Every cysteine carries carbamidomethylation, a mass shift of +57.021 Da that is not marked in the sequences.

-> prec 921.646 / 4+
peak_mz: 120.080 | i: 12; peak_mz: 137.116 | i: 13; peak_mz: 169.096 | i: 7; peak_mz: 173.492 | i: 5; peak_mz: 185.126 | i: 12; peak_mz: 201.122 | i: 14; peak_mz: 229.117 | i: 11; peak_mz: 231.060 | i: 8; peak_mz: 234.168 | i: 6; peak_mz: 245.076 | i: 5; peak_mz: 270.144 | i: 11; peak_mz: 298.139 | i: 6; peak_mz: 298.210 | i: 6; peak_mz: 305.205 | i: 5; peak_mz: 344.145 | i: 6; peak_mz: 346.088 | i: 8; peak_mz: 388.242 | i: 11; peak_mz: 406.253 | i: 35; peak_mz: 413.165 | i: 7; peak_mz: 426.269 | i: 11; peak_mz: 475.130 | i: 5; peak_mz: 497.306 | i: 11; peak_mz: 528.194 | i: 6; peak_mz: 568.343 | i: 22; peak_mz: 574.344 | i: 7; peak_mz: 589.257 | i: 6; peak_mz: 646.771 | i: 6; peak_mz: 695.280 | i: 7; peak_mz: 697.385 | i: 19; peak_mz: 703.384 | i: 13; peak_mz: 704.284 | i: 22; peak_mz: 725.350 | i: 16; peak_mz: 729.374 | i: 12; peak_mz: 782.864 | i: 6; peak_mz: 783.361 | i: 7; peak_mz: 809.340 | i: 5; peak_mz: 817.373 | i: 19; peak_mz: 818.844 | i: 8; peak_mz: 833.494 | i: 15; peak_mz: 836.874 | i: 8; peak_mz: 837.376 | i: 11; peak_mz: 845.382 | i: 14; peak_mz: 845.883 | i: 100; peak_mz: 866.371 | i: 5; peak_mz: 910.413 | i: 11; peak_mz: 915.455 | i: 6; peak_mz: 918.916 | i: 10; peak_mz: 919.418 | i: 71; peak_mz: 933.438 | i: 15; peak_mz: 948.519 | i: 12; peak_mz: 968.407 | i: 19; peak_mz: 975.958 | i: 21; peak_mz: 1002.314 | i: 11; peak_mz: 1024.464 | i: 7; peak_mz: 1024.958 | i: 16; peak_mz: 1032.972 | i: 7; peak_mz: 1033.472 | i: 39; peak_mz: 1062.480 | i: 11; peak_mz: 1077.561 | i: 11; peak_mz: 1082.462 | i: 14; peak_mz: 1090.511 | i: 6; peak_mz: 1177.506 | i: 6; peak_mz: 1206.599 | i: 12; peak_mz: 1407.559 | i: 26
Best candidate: K(+8.01)PATPAEDDEDDDIDLFGS(+79.97)DNEEEDK(+8.01)EAAQLR(+10.01)
Certainty: secure
Modified residues: a heavy SILAC label on K1, phosphorylation on S19, a heavy SILAC label on K26 and a heavy SILAC label on R32; Elemental formula: C129[13C]18H226N31[15N]8O68P; Calculated mass: 3682.5530 Da; Explained intensity: 83%; Backbone bonds with an ion: 24 of 31; Source protein: Elongation factor 1-delta (EEF1D, P29692); Residues: 144-175; Neutral mass: 3682.555 Da; Order not fixed by the main ion series: K1-P2, P5-A6, D15-L16, F17-S19, N21-E22
Matched peaks:
185.126 → y1
298.210 → y2
426.269 → y3
497.306 → y4
568.343 → y5
697.385 → y6
833.494 → y7
948.519 → y8
1077.561 → y9
1206.599 → y10
725.350 → y12^2+
782.864 → y13^2+
968.407 → y16^2+
1082.462 → y18^2+
234.168 → b2
305.205 → b3
406.253 → b4
574.344 → b6
703.384 → b7
933.438 → b9
1062.480 → b10
1177.506 → b11
589.257 → b11^2+
646.771 → b12^2+
1407.559 → b13
704.284 → b13^2+
817.373 → y14-H3PO4^2+
845.883 → y15-H3PO4^2+
919.418 → y16-H3PO4^2+
975.958 → y17-H3PO4^2+
1033.472 → y18-H3PO4^2+
388.242 → b4-H2O
695.280 → b13-H2O^2+
809.340 → b15-H2O^2+
169.096 → internal-PA
201.122 → internal-DI-CO
229.117 → internal-DI
231.060 → internal-DD
245.076 → internal-ED
270.144 → internal-PAT
298.139 → internal-PAE
344.145 → internal-DDI
346.088 → internal-DDD
413.165 → internal-PAED
475.130 → internal-DDED
528.194 → internal-PAEDD
120.080 → imm F
783.361 → y13^2+ iso1

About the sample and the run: Taxonomy: Homo sapiens. MS instrument: Orbitrap Fusion.